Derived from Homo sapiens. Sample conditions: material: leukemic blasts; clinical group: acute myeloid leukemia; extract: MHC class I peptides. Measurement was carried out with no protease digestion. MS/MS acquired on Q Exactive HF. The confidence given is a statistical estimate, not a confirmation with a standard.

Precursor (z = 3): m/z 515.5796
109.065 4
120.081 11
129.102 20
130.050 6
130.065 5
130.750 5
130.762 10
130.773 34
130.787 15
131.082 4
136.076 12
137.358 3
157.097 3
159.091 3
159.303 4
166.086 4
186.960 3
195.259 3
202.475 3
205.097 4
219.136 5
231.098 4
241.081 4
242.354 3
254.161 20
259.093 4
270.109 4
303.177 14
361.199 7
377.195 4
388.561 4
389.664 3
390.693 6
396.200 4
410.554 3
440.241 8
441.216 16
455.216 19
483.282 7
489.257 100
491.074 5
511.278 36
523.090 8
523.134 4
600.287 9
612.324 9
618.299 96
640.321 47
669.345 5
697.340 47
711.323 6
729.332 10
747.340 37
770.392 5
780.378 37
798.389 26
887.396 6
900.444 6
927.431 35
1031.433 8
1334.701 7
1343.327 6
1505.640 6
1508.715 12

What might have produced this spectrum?
RPWAEGTEEGARW [99%]

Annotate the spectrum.
ion	m/z
y1+	205.097
y2+	361.199
y4+	489.257
y5+	618.299
y6+	747.340
b2+	254.161
b3+	440.241
b4+	511.278
b5+	640.321
b6+	697.340
b7+	798.389
b8+	927.431
y5-H2O+	600.287
y6-H2O+	729.332
y8-H2O+	887.396
b7-H2O+	780.378
b7-H2O++	390.693
b8-H2O++	455.216
a4+	483.282
a5+	612.324
a6+	669.345
a7+	770.392
internal TE	231.098
internal EE-H2O	241.081
internal EE	259.093
immonium W	159.091

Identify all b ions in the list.
b2, b3, b4, b5, b6, b7 and b8.